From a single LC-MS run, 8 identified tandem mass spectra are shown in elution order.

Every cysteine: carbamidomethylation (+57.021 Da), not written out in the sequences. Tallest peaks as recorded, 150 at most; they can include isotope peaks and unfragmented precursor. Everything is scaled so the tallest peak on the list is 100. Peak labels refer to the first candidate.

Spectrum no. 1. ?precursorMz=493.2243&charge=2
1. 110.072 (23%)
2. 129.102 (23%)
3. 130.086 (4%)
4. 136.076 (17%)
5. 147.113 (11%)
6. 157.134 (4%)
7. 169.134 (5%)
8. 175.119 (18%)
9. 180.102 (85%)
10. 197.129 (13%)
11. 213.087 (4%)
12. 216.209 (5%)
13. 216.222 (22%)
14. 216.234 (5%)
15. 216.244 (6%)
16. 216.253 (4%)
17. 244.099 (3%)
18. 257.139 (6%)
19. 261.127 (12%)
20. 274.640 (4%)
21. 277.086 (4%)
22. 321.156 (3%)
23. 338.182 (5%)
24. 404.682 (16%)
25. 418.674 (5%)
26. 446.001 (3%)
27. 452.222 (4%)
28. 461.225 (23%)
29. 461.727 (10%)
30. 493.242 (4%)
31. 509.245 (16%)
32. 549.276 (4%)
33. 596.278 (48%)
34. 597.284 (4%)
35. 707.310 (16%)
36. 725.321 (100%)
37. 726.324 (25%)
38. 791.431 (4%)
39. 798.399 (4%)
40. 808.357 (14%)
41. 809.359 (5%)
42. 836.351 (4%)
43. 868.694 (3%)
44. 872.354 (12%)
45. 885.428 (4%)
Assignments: 175.119 y1 +R, 338.182 y2 +Y, 452.222 y3 +N, 509.245 y4 +G, 596.278 y5 +S, 725.321 y6 +E, 872.354 y7 +M[Oxidation], 261.127 b2 +LM[Oxidation], 321.156 y2-17, 707.310 y6-18, 808.357 y7-64, 197.129 b2-64, 461.225 p-64^2+, 277.086 int M[Oxidation]E, 136.076 Y immonium, 461.727 p-64^2+ isotope, 597.284 y5 isotope, 726.324 y6 isotope, 809.359 y7-64 isotope
Suggested sequence: LM[Oxidation]ESGNYR (prob. 99%)
Molecular formula: C40H64N12O15S
Intensity explained: 57%
Measured neutral mass: 984.434 Da

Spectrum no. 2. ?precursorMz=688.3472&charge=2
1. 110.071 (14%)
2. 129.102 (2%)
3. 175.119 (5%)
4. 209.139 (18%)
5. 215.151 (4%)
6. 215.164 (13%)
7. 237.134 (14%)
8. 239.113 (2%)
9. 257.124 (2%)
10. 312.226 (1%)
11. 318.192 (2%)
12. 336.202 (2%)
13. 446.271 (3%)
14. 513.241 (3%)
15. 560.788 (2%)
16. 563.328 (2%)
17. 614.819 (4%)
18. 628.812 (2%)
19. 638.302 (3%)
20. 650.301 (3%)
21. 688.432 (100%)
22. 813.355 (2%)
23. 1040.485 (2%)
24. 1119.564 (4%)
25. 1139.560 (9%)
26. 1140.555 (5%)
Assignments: 257.124 y2 +HT, 513.241 y5 +GAQ, 650.301 y6 +H, 813.355 y7 +Y, 1040.485 y9 +NL, 1139.560 y10 +V, 237.134 b2 +HV, 336.202 b3 +V, 563.328 b5 +NL, 1119.564 b10, 628.812 b11^2+ +H, 239.113 y2-18, 318.192 b3-18, 209.139 a2, 110.071 H immonium, 1140.555 y10 isotope
Suggested sequence: HVVNLYHGAQHT (prob. 99%)
Molecular formula: C61H90N20O17
Intensity explained: 38%
Measured neutral mass: 1374.680 Da

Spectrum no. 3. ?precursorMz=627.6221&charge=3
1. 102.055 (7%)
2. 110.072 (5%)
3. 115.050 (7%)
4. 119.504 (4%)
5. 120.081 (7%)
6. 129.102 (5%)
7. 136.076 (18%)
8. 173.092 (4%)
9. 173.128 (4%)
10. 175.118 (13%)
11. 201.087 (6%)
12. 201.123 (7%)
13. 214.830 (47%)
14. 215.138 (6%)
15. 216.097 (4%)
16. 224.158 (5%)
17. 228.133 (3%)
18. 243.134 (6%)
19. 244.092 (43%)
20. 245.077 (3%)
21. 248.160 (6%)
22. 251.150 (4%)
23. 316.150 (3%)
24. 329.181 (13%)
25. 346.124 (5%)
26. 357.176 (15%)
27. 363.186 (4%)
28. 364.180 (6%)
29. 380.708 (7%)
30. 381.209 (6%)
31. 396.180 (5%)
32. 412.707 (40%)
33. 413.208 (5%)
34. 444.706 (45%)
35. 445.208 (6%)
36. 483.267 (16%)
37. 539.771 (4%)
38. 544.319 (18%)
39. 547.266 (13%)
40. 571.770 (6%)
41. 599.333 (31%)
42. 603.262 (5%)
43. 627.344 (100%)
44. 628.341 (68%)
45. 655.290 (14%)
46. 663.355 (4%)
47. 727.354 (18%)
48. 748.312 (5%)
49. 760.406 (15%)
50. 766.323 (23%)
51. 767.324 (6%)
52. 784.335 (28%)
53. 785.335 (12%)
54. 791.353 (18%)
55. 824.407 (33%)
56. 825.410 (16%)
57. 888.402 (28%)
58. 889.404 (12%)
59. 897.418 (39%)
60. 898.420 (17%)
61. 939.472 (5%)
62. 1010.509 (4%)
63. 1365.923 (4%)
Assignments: 175.118 y1 +R, 547.266 y4 +PQM[Oxidation], 791.353 y6 +PM[Oxidation], 396.180 y6^2+, 888.402 y7 +P, 444.706 y7^2+, 201.123 b2 +VT, 316.150 b3 +D, 603.262 b6 +ETG, 766.323 b7 +Y, 483.267 y4-64, 727.354 y6-64, 364.180 y6-64^2+, 824.407 y7-64, 412.707 y7-64^2+, 748.312 b7-18, 173.128 a2, 346.124 int TDE, 102.055 E immonium, 136.076 Y immonium, 413.208 y7-64^2+ isotope, 445.208 y7^2+ isotope, 767.324 b7 isotope, 825.410 y7-64 isotope, 889.404 y7 isotope
Suggested sequence: VTDETGYVQPPM[Oxidation]PQM[Oxidation]R (prob. 99%)
Molecular formula: C79H125N21O28S2
Intensity explained: 38%
Measured neutral mass: 1879.844 Da

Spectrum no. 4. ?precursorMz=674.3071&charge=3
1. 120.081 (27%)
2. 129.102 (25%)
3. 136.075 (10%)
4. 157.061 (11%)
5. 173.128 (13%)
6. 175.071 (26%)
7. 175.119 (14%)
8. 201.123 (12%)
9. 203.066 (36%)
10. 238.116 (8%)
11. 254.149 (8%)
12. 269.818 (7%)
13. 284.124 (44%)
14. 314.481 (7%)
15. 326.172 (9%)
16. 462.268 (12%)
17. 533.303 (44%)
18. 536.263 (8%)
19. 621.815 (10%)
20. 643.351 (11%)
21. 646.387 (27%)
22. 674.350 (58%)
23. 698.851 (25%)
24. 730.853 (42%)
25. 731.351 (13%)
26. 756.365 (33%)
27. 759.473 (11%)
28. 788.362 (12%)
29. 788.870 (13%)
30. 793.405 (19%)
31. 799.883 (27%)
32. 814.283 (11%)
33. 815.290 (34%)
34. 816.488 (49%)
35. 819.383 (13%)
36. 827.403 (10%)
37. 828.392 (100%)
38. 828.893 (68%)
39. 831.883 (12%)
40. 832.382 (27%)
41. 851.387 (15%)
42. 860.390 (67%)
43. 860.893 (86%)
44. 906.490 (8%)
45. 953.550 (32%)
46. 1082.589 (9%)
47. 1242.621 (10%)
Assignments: 175.119 y1 +R, 462.268 y4 +SSI, 533.303 y5 +A, 646.387 y6 +I, 759.473 y7 +I, 816.488 y8 +G, 953.550 y9 +H, 1082.589 y10 +E, 1242.621 y11 +C, 621.815 y11^2+, 730.853 y13^2+ +AM[Oxidation], 788.362 y14^2+ +D, 831.883 y15^2+ +S, 860.390 y16^2+ +G, 203.066 b2 +DS, 698.851 y13-64^2+, 756.365 y14-64^2+, 799.883 y15-64^2+, 828.392 y16-64^2+, 851.387 y16-18^2+, 284.124 b3-18, 175.071 a2, 173.128 int SI-28, 201.123 int SI, 731.351 y13^2+ isotope, 788.870 y14^2+ isotope, 828.893 y16-64^2+ isotope, 860.893 y16^2+ isotope
Suggested sequence: DSVGSDAM[Oxidation]CEHGIIASSIR (prob. 99%)
Molecular formula: C80H133N25O32S2
Intensity explained: 73%
Measured neutral mass: 2019.899 Da

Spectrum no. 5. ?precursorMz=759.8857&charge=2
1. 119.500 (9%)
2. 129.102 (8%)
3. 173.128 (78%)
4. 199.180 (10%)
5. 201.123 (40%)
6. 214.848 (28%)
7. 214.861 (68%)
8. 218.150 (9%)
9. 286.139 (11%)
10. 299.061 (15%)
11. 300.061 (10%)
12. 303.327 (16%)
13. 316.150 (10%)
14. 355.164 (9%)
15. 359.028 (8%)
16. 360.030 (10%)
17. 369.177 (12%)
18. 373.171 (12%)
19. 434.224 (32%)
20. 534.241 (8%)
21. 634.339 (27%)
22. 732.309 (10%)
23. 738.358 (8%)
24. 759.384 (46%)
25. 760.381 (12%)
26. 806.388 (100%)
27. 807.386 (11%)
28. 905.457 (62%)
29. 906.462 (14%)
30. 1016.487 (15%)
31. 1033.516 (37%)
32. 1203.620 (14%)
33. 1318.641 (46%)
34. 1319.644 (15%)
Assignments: 218.150 y2 +AK, 434.224 y4 +TD, 634.339 y6 +TV, 806.388 y8 +GD, 905.457 y9 +V, 1033.516 y10 +Q, 1203.620 y12 +GL, 1318.641 y13 +D, 201.123 b2 +TV, 316.150 b3 +D, 373.171 b4 +G, 129.102 y1-18, 1016.487 y10-17, 355.164 b4-18, 173.128 a2, 286.139 int DGL, 807.386 y8 isotope, 906.462 y9 isotope, 1319.644 y13 isotope
Suggested sequence: TVDGLQVGDTVTDAK (prob. 99%)
Molecular formula: C63H107N17O26
Intensity explained: 67%
Measured neutral mass: 1517.757 Da

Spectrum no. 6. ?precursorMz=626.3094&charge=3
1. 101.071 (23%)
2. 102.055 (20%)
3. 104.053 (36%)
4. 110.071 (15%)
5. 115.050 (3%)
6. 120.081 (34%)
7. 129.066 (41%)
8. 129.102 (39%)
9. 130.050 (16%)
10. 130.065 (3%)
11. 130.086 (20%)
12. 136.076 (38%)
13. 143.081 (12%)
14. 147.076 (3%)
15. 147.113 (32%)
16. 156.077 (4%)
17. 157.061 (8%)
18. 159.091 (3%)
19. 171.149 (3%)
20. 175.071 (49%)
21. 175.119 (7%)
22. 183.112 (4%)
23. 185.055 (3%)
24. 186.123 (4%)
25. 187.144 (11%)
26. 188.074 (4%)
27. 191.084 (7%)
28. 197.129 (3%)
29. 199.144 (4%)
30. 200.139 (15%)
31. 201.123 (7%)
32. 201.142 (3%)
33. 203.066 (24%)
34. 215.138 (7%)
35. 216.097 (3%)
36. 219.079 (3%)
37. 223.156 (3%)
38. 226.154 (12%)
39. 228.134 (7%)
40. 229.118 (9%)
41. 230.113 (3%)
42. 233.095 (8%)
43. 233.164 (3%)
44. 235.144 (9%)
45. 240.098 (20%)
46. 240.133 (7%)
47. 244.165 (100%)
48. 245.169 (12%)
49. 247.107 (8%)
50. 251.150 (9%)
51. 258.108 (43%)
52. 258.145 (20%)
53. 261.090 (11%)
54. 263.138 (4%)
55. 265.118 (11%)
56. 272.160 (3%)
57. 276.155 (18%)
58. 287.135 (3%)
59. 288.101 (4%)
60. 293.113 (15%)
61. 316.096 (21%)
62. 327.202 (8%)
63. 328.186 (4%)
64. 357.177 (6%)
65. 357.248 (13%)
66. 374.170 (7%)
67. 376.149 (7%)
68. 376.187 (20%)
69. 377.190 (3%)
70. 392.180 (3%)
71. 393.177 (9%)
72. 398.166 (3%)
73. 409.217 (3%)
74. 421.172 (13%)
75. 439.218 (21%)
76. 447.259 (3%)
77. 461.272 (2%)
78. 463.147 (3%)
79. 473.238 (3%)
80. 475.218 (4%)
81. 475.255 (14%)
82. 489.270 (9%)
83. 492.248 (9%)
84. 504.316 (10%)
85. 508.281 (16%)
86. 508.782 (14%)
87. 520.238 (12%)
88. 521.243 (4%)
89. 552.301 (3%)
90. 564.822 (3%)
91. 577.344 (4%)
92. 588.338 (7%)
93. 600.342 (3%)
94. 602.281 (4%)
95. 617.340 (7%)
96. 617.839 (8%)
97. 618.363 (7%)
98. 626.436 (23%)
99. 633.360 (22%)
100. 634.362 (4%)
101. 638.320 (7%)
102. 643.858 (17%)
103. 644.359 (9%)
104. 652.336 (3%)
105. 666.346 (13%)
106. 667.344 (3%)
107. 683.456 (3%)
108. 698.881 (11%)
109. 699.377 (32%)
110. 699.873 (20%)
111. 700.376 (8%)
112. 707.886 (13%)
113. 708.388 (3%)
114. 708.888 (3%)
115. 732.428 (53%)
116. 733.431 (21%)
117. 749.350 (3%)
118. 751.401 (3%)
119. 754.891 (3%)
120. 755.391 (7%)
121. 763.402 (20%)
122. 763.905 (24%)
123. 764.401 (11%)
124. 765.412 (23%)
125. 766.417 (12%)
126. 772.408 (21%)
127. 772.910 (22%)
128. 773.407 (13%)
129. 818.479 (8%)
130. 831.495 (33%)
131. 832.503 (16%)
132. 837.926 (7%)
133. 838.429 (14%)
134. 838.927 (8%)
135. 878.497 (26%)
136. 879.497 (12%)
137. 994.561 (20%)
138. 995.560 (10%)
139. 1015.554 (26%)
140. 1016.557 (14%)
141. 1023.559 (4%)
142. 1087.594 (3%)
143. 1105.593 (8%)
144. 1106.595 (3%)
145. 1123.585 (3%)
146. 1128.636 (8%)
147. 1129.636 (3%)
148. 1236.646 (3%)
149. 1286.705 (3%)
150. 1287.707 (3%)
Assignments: 147.113 y1 +K, 276.155 y2 +E, 439.218 y3 +Y, 552.301 y4 +I, 666.346 y5 +N, 765.412 y6 +V, 878.497 y7 +I, 1015.554 y8 +H, 508.281 y8^2+, 1128.636 y9 +L, 564.822 y9^2+, 600.342 y10^2+ +A, 1286.705 y11 +S, 643.858 y11^2+, 707.886 y12^2+ +Q, 772.408 y13^2+ +E, 837.926 y14^2+ +M, 203.066 b2 +DS, 463.147 b4 +ME, 129.102 y1-18, 130.086 y1-17, 258.145 y2-18, 698.881 y12-18^2+, 699.377 y12-17^2+, 763.402 y13-18^2+, 185.055 b2-18, 316.096 b3-18, 175.071 a2, 272.160 int SAL, 287.135 int QSA, 327.202 int IVN, 409.217 int SALH, 101.071 Q immonium, 102.055 E immonium, 104.053 M immonium, 110.071 H immonium, 136.076 Y immonium, 508.782 y8^2+ isotope, 644.359 y11^2+ isotope, 667.344 y5 isotope, 699.873 y12-17^2+ isotope, 700.376 y12-17^2+ 2nd isotope, 708.388 y12^2+ isotope, 708.888 y12^2+ 2nd isotope, 763.905 y13-18^2+ isotope, 764.401 y13-18^2+ 2nd isotope, 766.417 y6 isotope, 772.910 y13^2+ isotope, 773.407 y13^2+ 2nd isotope, 838.429 y14^2+ isotope, 838.927 y14^2+ 2nd isotope, 879.497 y7 isotope, 1016.557 y8 isotope, 1129.636 y9 isotope, 1287.707 y11 isotope
Suggested sequence: DSMEQSALHIVNIYEK (prob. 99%)
Molecular formula: C81H129N21O28S
Intensity explained: 46%
Measured neutral mass: 1875.906 Da
Probably co-isolated: GAEYVVEFIPK (2+), giving 129.066 b2, 244.165 y2, 258.108 b3, 357.248 y3, 421.172 b4, 504.316 y4, 520.238 b5, 633.360 y5, 732.428 y6, 831.495 y7, 994.561 y8

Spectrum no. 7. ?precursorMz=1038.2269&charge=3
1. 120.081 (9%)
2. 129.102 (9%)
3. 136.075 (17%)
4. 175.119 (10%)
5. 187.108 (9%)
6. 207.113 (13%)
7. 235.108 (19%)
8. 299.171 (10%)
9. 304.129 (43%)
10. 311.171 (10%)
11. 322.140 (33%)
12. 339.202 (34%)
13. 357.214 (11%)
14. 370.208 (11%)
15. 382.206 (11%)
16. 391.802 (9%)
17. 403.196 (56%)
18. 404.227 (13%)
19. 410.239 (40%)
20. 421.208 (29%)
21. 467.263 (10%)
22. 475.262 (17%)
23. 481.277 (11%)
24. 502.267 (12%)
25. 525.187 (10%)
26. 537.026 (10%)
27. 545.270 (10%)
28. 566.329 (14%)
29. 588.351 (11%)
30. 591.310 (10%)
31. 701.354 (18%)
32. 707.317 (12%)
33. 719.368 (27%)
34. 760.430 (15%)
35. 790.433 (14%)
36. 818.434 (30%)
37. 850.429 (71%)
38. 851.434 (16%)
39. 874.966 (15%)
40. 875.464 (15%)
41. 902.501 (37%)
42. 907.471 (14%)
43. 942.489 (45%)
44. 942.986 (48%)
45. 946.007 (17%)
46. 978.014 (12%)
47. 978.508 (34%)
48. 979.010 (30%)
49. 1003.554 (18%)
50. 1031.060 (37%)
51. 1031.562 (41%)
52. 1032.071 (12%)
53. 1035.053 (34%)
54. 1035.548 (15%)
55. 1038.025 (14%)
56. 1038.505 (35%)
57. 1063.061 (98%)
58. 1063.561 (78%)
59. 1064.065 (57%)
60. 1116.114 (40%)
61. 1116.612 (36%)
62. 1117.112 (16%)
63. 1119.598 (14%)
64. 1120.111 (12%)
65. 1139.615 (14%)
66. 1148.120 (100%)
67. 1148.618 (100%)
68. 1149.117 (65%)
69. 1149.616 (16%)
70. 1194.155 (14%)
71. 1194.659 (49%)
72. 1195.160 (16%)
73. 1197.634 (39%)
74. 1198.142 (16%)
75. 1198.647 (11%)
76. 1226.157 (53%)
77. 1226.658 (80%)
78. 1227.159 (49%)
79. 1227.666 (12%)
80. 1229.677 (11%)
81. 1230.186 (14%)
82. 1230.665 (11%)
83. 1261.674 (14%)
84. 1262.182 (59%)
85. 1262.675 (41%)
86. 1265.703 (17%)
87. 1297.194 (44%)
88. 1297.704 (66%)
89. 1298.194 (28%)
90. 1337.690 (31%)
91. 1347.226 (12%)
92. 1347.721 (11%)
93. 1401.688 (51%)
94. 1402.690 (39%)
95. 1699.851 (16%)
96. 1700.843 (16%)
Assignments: 175.119 y1 +R, 404.227 y4 +GTA, 475.262 y5 +A, 588.351 y6 +I, 760.430 y8 +AT, 902.501 y10 +AA, 1003.554 y11 +T, 1197.634 y13 +GH, 1401.688 y15 +GM[Oxidation], 701.354 y15^2+, 1699.851 y19, 850.429 y19^2+, 942.489 y21^2+ +AL, 978.014 y22^2+ +A, 1063.061 y24^2+ +GL, 1119.598 y25^2+ +L, 1148.120 y26^2+ +G, 1226.157 y28^2+ +GV, 1261.674 y29^2+ +A, 1297.194 y30^2+ +A, 235.108 b2 +AY, 322.140 b3 +S, 421.208 b4 +V, 591.310 b6 +VA, 719.368 b8 +AG, 818.434 b9 +V, 1229.677 b14, 1337.690 y15-64, 946.007 y22-64^2+, 1031.060 y24-64^2+, 1116.114 y26-64^2+, 1139.615 y26-17^2+, 1194.155 y28-64^2+, 304.129 b3-18, 403.196 b4-18, 502.267 b5-18, 207.113 a2, 187.108 int SV, 299.171 int VAAG, 357.214 int SVVA, 136.075 Y immonium, 942.986 y21^2+ isotope, 1031.562 y24-64^2+ isotope, 1032.071 y24-64^2+ 2nd isotope, 1063.561 y24^2+ isotope, 1064.065 y24^2+ 2nd isotope, 1116.612 y26-64^2+ isotope, 1117.112 y26-64^2+ 2nd isotope, 1148.618 y26^2+ isotope, 1149.117 y26^2+ 2nd isotope, 1149.616 y26^2+ 3rd isotope, 1198.647 y13 isotope, 1226.658 y28^2+ isotope, 1227.159 y28^2+ 2nd isotope, 1227.666 y28^2+ 3rd isotope, 1297.704 y30^2+ isotope, 1298.194 y30^2+ 2nd isotope, 1402.690 y15 isotope, 1700.843 y19 isotope
Suggested sequence: AYSVVAAGVGLGLAALGGAIGM[Oxidation]GHTAAATIAGTAR (prob. 99%)
Molecular formula: C135H226N40O42S
Intensity explained: 74%
Measured neutral mass: 3111.659 Da

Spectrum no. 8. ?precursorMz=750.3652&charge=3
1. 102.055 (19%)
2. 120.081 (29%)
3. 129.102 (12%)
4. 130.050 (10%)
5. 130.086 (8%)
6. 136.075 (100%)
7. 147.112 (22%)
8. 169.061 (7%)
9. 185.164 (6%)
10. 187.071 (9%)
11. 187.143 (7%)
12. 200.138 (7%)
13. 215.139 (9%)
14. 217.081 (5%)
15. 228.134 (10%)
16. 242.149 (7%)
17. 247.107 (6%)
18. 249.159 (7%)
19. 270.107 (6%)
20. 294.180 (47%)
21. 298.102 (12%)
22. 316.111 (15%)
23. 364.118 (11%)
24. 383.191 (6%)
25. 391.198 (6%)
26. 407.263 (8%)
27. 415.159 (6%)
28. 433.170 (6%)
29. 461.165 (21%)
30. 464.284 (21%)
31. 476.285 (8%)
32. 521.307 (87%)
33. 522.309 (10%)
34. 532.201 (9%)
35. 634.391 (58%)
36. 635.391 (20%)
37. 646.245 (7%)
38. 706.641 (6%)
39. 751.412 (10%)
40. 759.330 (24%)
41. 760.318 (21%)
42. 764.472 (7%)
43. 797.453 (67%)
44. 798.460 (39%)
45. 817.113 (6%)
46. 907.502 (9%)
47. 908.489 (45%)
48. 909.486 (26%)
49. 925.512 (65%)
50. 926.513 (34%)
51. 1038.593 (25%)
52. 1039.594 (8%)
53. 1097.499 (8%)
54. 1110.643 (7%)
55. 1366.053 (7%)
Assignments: 147.112 y1 +K, 294.180 y2 +F, 407.263 y3 +I, 464.284 y4 +G, 521.307 y5 +G, 634.391 y6 +L, 797.453 y7 +Y, 925.512 y8 +Q, 1038.593 y9 +L, 187.071 b2 +EG, 316.111 b3 +E, 129.102 y1-18, 130.086 y1-17, 908.489 y8-17, 169.061 b2-18, 298.102 b3-18, 461.165 b4-18, 532.201 b5-18, 646.245 b6-18, 759.330 b7-18, 760.318 b7-17, 102.055 a1, 200.138 int NL-28, 217.081 int SE, 228.134 int NL, 242.149 int LQ, 364.118 int SEM[Oxidation], 391.198 int YLGG, 120.081 F immonium, 136.075 Y immonium, 522.309 y5 isotope, 635.391 y6 isotope, 798.460 y7 isotope, 909.486 y8-17 isotope, 926.513 y8 isotope, 1039.594 y9 isotope
Suggested sequence: EGEYANLSEM[Oxidation]ALQYLGGIFK (prob. 99%)
Molecular formula: C101H153N23O33S
Intensity explained: 87%
Measured neutral mass: 2248.074 Da

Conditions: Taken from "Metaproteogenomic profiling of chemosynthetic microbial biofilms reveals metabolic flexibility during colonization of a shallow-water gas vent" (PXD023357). Sample details: organism: microbial mat metagenome (Epsilon- and Gammaproteobacteria); material: filamentous microbial biofilm; setting: shallow-water marine gas vent, about 3 m depth; extract: total protein, Laemmli buffer and urea, in-gel trypsin digest; method: label-free nanoLC-MS/MS, C18, Q Exactive HF, data-dependent acquisition. Digestion protease: trypsin.